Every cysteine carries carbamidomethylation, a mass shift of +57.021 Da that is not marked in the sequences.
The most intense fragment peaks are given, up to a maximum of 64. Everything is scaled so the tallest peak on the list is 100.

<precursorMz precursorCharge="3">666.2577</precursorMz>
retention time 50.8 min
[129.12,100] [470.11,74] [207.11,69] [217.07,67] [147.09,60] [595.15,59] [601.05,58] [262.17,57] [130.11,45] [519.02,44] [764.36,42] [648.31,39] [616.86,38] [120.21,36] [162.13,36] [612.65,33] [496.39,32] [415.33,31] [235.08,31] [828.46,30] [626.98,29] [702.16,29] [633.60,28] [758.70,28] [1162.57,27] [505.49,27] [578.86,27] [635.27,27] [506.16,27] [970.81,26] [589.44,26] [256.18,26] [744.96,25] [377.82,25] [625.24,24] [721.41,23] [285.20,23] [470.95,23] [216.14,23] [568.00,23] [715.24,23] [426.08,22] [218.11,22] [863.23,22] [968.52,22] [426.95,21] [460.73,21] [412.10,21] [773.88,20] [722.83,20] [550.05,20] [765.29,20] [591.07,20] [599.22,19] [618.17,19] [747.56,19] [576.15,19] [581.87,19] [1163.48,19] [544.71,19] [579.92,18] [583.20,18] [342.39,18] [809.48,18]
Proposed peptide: KRAAS[Phospho]EES[Phospho]DVEEDEDK (confidence 99%)
Monoisotopic mass: 1995.7348 Da | Precursor mass error: +8.3 ppm | Matched intensity: 31% | Backbone bonds with an ion: 8 of 15 | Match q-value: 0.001 | Taxon: Saccharomyces cerevisiae | Observed mass: 1995.751 Da | Residues whose order the peaks leave open: K1-R2, A3-S5, E6-D9, D13-E14
Peak assignments: y(1) = 147.09 | y(2) = 262.17 | y(4) = 506.16 | y(5) = 635.27 | y(6) = 764.36 | y(7) = 863.23 | y(11) 2+ = 702.16 | b(2) = 285.20 | b(9) 2+ = 568.00 | b(10) 3+ = 412.10 | y(1)-H2O = 129.12 | b(5)-H3PO4 = 496.39 | b(6)-H3PO4 = 625.24 | b(7)-H3PO4 2+ = 377.82 | b(9)-H3PO4 2+ = 519.02 | prec-H3PO4 3+ = 633.60 | y(6) M+1 = 765.29

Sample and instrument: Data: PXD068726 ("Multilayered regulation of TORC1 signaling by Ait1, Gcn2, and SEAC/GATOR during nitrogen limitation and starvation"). This sample is of Saccharomyces cerevisiae origin. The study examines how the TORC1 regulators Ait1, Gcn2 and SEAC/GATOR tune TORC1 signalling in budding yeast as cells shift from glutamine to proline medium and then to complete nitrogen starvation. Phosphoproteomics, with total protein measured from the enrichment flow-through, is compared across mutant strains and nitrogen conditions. Enzyme used for proteolysis: trypsin. The measurements were made on Orbitrap Fusion Lumos. Low-resolution MS/MS; allow 0.5 m/z on fragment masses.